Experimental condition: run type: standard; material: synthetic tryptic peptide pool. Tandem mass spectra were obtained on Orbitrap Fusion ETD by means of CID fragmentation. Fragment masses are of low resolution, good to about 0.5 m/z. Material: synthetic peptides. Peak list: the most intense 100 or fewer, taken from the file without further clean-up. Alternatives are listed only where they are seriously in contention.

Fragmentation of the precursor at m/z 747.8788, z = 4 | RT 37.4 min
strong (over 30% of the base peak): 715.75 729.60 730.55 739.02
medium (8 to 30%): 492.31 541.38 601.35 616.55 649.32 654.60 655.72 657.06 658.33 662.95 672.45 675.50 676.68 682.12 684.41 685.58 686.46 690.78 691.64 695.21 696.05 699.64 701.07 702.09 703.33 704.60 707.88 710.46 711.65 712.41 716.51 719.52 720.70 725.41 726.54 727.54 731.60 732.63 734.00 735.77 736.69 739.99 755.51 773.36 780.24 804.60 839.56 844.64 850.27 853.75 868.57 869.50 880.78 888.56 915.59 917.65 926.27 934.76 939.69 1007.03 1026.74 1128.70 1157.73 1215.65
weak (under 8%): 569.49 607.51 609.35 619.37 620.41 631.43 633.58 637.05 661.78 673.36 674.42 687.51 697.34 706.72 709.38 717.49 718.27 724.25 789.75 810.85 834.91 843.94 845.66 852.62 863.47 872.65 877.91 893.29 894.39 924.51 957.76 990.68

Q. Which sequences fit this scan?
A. VLLDHGAGINTHSNEFKESALTLAC[+57.0215]YK
Confidence: confident, 99%
Other candidates: n/a

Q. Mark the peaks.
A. y4 at 541.38 | y5 +L at 654.60 | y6 +T at 755.51 | y7 +L at 868.57 | y8 +A at 939.69 | y9 +S at 1026.74 | b10 at 990.68 | b14²⁺ at 715.75 | b16²⁺ +EF at 853.75 | b17²⁺ +K at 917.65